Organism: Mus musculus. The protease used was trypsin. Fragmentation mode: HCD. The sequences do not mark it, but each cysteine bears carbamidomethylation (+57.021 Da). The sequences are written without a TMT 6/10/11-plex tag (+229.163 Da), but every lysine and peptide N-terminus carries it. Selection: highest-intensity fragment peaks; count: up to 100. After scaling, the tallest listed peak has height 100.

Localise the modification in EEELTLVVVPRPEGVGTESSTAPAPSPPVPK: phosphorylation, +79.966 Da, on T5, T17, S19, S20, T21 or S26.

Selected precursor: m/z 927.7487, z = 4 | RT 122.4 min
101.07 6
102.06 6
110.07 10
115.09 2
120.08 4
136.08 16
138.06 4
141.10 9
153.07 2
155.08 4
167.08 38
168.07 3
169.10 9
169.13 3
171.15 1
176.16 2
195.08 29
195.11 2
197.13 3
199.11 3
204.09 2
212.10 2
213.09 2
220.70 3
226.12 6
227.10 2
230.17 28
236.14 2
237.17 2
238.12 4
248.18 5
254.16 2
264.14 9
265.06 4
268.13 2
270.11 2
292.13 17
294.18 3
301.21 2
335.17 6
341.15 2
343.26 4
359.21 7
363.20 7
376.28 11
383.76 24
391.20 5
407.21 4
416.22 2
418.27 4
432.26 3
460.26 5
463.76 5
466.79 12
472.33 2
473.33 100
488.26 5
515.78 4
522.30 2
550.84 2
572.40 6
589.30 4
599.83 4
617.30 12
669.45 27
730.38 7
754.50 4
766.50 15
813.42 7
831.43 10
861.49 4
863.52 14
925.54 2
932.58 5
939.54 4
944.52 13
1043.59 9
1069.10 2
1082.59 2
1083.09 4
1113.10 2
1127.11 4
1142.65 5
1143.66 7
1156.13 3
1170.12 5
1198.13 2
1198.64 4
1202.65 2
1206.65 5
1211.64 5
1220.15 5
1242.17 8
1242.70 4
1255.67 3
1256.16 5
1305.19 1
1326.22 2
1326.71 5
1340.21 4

On the basis of y7²⁺ at 515.78, y9²⁺ at 599.83 and b21²⁺ at 1220.15, the site that fits is S26, not T21. When tested against y7²⁺ at 515.78, y9²⁺ at 599.83 and b21²⁺ at 1220.15, the placement at S26 holds and the placement at S20 does not. When tested against y7²⁺ at 515.78, y9²⁺ at 599.83 and b21²⁺ at 1220.15, the placement at S26 holds and the placement at S19 does not. Result: site S26, EEELTLVVVPRPEGVGTESSTAPAPS[+79.9663]PPVPK.

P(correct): 0.99
Peak identities: 473.33 (y2), 230.17 (whole tag), 669.45 (y4), 383.76 (y5²⁺), 766.50 (y5), 944.52 (b6), 617.30 (b3), 466.79 (y7-H3PO4²⁺), 376.28 (y1), 831.43 (b5), 169.10 (int. AP), 141.10 (int. AP-CO), 1043.59 (b7), 730.38 (b4), 813.42 (b5-H2O), 359.21 (b1), 102.06 (imm. E), 572.40 (y3), 932.58 (y7-H3PO4), 488.26 (b2), 1211.64 (b21-NH3²⁺), 460.26 (a2), 1142.65 (b8), 1220.15 (b21²⁺), 589.30 (a3), 418.27 (y6-H3PO4²⁺), 515.78 (y7²⁺), 1083.09 (b18²⁺+i), 265.06 (int. PS[+79.9663]), 599.83 (y9²⁺), 1198.64 (y9), 197.13 (int. VP), 294.18 (int. PPV), 199.11 (int. PE-CO), 169.13 (int. VP-CO), 1255.67 (b22²⁺), 227.10 (int. PE), 254.16 (int. PR), 1082.59 (b18²⁺), 550.84 (y9-H3PO4²⁺), 237.17 (y2²⁺), 195.11 (int. PP)